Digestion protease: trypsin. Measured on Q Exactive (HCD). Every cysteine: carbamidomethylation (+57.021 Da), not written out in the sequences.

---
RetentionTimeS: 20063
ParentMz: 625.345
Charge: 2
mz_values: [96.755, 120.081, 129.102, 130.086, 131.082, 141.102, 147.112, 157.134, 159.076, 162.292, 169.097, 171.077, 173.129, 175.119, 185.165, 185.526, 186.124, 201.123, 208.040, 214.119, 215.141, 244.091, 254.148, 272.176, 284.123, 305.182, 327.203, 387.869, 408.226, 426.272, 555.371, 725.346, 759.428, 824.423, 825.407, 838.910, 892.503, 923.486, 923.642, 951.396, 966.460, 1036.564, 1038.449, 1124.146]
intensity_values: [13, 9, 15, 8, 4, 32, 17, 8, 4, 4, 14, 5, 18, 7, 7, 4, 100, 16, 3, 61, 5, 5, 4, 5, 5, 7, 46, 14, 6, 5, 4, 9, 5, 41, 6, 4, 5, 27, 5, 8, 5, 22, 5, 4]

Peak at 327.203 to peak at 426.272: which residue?
A difference of 99.069 is observed; it matches valine (V), residue mass 99.068.

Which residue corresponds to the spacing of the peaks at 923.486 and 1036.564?
The observed gap, 113.078, agrees with the residue mass of leucine or isoleucine (L/I), 113.084.

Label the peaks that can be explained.
147.112 -> y1 +K, 408.226 -> y3 +NF, 725.346 -> y6 +TTD, 824.423 -> y7 +V, 923.486 -> y8 +V, 1036.564 -> y9 +L, 214.119 -> b2 +NV, 327.203 -> b3 +L, 426.272 -> b4 +V, 129.102 -> y1-18, 130.086 -> y1-17, 186.124 -> a2, 173.129 -> internal VT-28, 201.123 -> internal VT, 120.081 -> immonium F

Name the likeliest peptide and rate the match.
NVLVVTTDNFK [0.99]

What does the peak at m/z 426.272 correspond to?
At m/z 426.272 the ion is b4, which denotes the first 4 residues (NVLV), charge 1+.

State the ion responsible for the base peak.
m/z: 186.124 | Ion: a2 | Description: the first 2 residues (NV), charge 1+, minus CO